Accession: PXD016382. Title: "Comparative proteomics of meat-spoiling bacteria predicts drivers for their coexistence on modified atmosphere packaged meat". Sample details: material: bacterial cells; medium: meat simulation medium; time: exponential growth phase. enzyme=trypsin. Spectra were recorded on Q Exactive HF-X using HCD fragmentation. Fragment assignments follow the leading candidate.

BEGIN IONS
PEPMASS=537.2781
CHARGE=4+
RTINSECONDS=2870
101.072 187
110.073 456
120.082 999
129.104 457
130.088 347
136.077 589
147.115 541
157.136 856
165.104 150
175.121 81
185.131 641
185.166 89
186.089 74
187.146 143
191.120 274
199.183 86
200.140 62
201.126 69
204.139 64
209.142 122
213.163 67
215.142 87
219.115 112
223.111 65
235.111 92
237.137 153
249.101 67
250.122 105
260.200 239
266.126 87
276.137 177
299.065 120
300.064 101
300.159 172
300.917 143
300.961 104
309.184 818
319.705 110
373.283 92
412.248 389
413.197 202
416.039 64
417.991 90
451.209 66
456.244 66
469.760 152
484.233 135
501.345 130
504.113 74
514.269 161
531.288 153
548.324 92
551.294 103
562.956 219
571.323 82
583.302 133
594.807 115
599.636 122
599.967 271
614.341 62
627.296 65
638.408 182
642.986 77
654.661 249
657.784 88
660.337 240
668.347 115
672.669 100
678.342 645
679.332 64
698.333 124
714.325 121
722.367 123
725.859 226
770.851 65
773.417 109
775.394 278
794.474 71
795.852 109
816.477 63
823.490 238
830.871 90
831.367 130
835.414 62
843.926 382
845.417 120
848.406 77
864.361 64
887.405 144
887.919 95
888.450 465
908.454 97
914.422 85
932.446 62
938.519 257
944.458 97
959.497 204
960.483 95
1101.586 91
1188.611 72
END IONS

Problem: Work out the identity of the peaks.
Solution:
  101.072 immonium Q
  110.073 immonium H
  120.082 immonium F
  129.104 y1-H2O
  130.088 y1-NH3
  136.077 immonium Y
  147.115 y1
  157.136 a2
  185.131 b2
  186.089 GQ internal
  187.146 y3^2
  191.120 AF-CO internal
  209.142 HV-CO internal
  219.115 AF internal
  235.111 FS internal
  237.137 HV internal
  260.200 y2
  266.126 QH internal
  276.137 FQ internal
  319.705 y5^2
  373.283 y3
  412.248 y7^2
  413.197 FQH internal
  451.209 GQHQ internal
  469.760 y8^2
  484.233 AFQH internal
  501.345 y4
  551.294 y9^2
  562.956 y14^3
  594.807 y10^2
  638.408 y5
  654.661 y16^3
  668.347 y11^2
  678.342 y17^3
  725.859 y12^2
  775.394 y13^2
  823.490 y7
  835.414 y14-NH3^2
  843.926 y14^2
  887.405 b15^2
  938.519 y8
  1101.586 y9
  1188.611 y10

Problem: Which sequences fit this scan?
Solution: IAFQHVDFSYDGQHQILK (0.99)

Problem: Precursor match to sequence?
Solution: m/z (calc) = 537.2734; error = +8.8 ppm.

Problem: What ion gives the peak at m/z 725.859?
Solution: m/z 725.859 represents y12^2, namely the last 12 residues (DFSYDGQHQILK), charge 2+.

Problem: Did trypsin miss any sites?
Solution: Missed cleavages: none.

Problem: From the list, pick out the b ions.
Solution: b2 and b15.